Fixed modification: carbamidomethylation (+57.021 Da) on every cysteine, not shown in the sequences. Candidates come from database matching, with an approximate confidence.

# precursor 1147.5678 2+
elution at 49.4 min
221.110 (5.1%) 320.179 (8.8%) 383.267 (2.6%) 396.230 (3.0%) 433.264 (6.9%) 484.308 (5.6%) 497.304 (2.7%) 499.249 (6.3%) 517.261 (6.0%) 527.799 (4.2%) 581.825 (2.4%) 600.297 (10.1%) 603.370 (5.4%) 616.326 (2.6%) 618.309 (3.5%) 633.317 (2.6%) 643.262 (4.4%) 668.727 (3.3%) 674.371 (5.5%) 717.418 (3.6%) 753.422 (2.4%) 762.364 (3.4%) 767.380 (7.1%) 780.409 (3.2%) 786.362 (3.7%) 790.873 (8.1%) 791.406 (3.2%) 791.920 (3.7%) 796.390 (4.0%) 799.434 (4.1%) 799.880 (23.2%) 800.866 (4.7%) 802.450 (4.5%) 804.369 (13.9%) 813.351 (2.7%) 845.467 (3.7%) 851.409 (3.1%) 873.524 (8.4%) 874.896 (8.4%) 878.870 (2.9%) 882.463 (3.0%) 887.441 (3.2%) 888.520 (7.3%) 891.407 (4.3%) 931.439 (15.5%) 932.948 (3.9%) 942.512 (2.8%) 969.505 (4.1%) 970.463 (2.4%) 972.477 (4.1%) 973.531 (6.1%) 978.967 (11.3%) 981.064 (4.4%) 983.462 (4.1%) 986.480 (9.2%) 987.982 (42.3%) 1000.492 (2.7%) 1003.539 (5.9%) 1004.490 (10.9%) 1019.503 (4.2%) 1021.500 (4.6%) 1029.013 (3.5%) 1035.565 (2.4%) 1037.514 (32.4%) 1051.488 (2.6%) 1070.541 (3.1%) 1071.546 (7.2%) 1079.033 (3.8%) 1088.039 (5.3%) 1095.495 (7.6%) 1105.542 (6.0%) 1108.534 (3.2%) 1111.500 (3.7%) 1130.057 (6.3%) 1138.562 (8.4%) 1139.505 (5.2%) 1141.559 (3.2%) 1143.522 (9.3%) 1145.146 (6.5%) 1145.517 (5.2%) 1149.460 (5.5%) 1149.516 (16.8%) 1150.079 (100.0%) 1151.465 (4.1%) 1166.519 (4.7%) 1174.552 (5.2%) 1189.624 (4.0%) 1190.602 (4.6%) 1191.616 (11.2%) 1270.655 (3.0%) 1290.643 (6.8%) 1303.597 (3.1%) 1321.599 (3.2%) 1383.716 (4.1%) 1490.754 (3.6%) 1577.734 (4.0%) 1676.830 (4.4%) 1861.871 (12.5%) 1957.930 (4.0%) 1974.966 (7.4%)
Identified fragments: [(221.110, "y2+ +TT"), (320.179, "y3+ +V"), (433.264, "y4+ +L"), (603.370, "y6+ +GL"), (717.418, "y7+ +N"), (845.467, "y8+ +Q"), (973.531, "y9+ +Q"), (1189.624, "y11+ +SE"), (1290.643, "y12+ +T"), (1490.754, "y14+ +SL"), (1676.830, "y16+ +GE"), (517.261, "b6+"), (618.309, "b7+ +T"), (804.369, "b9+ +GE"), (891.407, "b10+ +S"), (1004.490, "b11+ +L"), (1105.542, "b12+ +T"), (1321.599, "b14+ +SE"), (1577.734, "b16+ +QQ"), (1861.871, "b19+ +NGL"), (1974.966, "b20+ +L"), (499.249, "b6-H2O+"), (600.297, "b7-H2O+"), (786.362, "b9-H2O+"), (986.480, "b11-H2O+"), (1174.552, "b13-H2O+"), (1303.597, "b14-H2O+"), (1957.930, "b20-NH3+"), (1138.562, "parent-H2O++"), (383.267, "internal-GLLV")]
Proposed peptide: VTSASATGESLTSEQQNGLLVTT (prob. 99%)
PTMs: none; Molecular formula: C94H160N26O40; Share of listed intensity explained: 26%; Bond coverage: 13 of 22; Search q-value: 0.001

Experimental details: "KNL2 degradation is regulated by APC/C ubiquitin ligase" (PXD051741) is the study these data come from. The specimen is from Arabidopsis thaliana. Conditions of this sample: extract: IgG bead affinity purification, in-gel tryptic digest. The protease used was trypsin. These spectra were measured on maXis.